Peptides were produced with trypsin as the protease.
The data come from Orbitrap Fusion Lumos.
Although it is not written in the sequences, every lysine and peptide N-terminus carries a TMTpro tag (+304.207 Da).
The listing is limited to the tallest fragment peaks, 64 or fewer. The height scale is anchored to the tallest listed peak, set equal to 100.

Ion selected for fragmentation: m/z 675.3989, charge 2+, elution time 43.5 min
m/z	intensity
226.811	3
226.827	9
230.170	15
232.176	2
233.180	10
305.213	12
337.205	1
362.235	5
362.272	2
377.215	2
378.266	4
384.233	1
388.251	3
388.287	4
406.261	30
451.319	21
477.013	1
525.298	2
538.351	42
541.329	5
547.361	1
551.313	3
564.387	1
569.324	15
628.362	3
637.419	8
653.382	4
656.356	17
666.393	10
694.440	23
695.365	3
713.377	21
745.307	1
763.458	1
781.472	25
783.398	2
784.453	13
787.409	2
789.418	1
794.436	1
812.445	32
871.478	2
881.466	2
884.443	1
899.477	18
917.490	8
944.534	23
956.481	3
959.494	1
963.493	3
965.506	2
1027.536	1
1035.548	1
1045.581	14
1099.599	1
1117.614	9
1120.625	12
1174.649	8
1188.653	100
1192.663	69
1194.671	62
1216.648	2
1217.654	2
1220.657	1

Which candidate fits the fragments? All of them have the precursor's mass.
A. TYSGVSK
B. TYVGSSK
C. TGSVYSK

TYSGVSK, choice A.

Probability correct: 0.99
Explained peaks:
305.21 → tag ion
378.27 → a1
406.26 → b1
451.32 → y1
538.35 → y2
541.33 → a2
551.31 → b2-H2O
569.32 → b2
628.36 → a3
637.42 → y3
656.36 → b3
666.39 → p-H2O^2+
694.44 → y4
695.37 → b4-H2O
713.38 → b4
763.46 → y5-H2O
781.47 → y5
784.45 → a5
794.44 → b5-H2O
812.45 → b5
871.48 → a6
881.47 → b6-H2O
899.48 → b6
944.53 → y6